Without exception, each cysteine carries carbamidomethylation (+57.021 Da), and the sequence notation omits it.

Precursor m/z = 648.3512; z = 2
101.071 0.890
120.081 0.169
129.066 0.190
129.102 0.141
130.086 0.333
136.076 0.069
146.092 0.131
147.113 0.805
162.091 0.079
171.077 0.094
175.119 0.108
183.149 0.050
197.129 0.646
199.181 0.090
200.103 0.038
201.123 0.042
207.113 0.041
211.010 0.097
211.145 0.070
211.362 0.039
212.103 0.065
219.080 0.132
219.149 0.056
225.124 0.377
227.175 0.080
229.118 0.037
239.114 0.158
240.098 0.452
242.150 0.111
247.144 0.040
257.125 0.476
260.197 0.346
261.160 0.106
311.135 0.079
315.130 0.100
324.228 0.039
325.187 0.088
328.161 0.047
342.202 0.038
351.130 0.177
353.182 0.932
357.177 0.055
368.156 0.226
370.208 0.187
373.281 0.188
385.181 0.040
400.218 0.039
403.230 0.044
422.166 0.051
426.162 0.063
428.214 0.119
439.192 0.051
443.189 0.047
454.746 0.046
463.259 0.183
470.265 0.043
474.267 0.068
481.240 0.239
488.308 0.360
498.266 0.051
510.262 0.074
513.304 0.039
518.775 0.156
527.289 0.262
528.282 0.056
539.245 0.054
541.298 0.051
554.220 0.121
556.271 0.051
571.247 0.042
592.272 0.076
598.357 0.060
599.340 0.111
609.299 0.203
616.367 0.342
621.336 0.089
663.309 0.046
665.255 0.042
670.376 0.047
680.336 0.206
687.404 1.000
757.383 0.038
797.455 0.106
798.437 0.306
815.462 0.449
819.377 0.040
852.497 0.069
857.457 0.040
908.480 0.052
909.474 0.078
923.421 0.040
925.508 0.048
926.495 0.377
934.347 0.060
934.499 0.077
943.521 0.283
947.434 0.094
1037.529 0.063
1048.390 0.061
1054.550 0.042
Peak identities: 147.113: y1 +K; 260.197: y2 +I; 373.281: y3 +L; 488.308: y4 +D; 616.367: y5 +Q; 687.404: y6 +A; 815.462: y7 +Q; 943.521: y8 +Q; 225.124: b2 +(pyro)-QI; 353.182: b3 +Q; 481.240: b4 +Q; 609.299: b5 +Q; 680.336: b6 +A; 923.421: b8 +QD; 129.102: y1-H2O; 130.086: y1-NH3; 598.357: y5-H2O; 599.340: y5-NH3; 670.376: y6-NH3; 797.455: y7-H2O; 798.437: y7-NH3; 925.508: y8-H2O; 926.495: y8-NH3; 463.259: y8-H2O++; 1054.550: y9-NH3; 527.289: y9-H2O++; 207.113: b2-H2O; 592.272: b5-NH3; 663.309: b6-NH3; 197.129: a2; 325.187: a3; 199.181: LI-CO internal; 200.103: QA internal; 201.123: DL-CO internal; 227.175: LI internal; 229.118: DL internal; 242.150: IQ internal; 257.125: QQ internal; 315.130: AQD internal; 328.161: QQA internal; 342.202: DLI internal; 357.177: QDL internal; 370.208: IQQ internal; 385.181: QQQ internal; 428.214: AQDL internal; 443.189: QAQD internal; 498.266: IQQQ internal; 101.071: imm. Q
Leading candidate: (pyro)-QIQQQAQDLIK
Certainty: firm
Modified residues: cyclisation to pyroglutamate on the N-terminus; Chemical formula: C56H94N16O19; Monoisotopic mass: 1294.6881 Da; Precursor error: -0.2 ppm; Protein: Protease (pqqE, P74305); Location: 159-169; Measured neutral mass: 1294.688 Da; Order taken from the database: Q1-I2

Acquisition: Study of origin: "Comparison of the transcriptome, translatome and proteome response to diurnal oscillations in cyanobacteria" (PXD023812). Organism: Synechocystis sp. PCC 6803 substr. GT-I. Experimental condition: strain: PCC 6803 substrain GT-I; material: cells; medium: BG-11; setting: turbidostat photobioreactor, artificial day-night light regime, 7% CO2. Digestion was done with trypsin. MS2 spectra: HCD, acquired on Q Exactive HF.